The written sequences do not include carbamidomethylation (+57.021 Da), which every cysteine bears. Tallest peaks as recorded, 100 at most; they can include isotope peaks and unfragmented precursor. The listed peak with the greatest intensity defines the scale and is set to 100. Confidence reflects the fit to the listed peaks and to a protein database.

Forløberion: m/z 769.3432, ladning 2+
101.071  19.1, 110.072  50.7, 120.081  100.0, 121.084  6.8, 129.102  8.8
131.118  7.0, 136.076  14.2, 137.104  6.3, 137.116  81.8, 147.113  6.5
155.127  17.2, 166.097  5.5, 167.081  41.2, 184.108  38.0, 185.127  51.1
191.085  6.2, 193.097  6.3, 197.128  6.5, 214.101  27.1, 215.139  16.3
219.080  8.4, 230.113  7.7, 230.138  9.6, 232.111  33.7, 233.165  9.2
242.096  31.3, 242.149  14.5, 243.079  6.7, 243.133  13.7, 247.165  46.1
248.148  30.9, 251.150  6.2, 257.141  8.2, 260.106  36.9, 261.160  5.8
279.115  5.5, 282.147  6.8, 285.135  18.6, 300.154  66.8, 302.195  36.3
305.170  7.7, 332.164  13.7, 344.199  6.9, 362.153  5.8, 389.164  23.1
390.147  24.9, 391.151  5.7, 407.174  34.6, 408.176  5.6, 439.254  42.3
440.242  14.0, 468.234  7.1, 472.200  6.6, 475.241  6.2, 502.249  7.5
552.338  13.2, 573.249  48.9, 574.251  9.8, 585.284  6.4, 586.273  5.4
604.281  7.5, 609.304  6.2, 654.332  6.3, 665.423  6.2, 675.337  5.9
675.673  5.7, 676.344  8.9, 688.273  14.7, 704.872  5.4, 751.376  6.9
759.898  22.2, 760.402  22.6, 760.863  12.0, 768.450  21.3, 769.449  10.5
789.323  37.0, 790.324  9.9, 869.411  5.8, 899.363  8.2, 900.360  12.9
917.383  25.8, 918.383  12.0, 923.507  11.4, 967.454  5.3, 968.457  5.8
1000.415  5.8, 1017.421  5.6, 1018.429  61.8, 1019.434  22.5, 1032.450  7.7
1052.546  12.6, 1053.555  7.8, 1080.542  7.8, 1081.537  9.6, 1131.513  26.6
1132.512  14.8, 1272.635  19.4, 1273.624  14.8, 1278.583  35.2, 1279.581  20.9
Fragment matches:
185.13: y1 +R[Label:13C(6)15N(4)]
300.15: y2 +D
472.20: y4 +GD
573.25: y5 +T
688.27: y6 +D
789.32: y7 +T
917.38: y8 +Q
1018.43: y9 +T
1131.51: y10 +L
1278.58: y11 +F
260.11: b2 +QM
407.17: b3 +F
899.36: y8-18
900.36: y8-17
1000.42: y9-18
242.10: b2-18
243.08: b2-17
389.16: b3-18
390.15: b3-17
502.25: b4-18
604.28: b5-17
101.07: a1
232.11: a2
197.13: int LT-18
215.14: int LT
230.11: int TQ
233.17: int FL-28
261.16: int FL
279.12: int MF
120.08: imm(F)
121.08: imm(F) 13C
391.15: b3-17 13C
408.18: b3 13C
574.25: y5 13C
790.32: y7 13C
918.38: y8 13C
1019.43: y9 13C
1132.51: y10 13C
1279.58: y11 13C
What it could be:
1) QMFLTQTDTGDDR[Label:13C(6)15N(4)] (near certain)
Formula: C56[13C]6H98N14[15N]4O25S; Calculated monoisotopic mass: 1536.6754 Da; Backbone bonds with an ion: 10 of 12; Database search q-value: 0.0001; Protein match: DNA-dependent protein kinase catalytic subunit (PRKDC, P78527); Location: 394-406; Organism: Homo sapiens; Neutral mass: 1536.672 Da; Residues whose order the peaks leave open: Q1-M2, G10-D11

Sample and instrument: The biological material was derived from Homo sapiens. Protease for the digest: trypsin. The peptide ions were fragmented by HCD; the mass spectrometer was Q Exactive.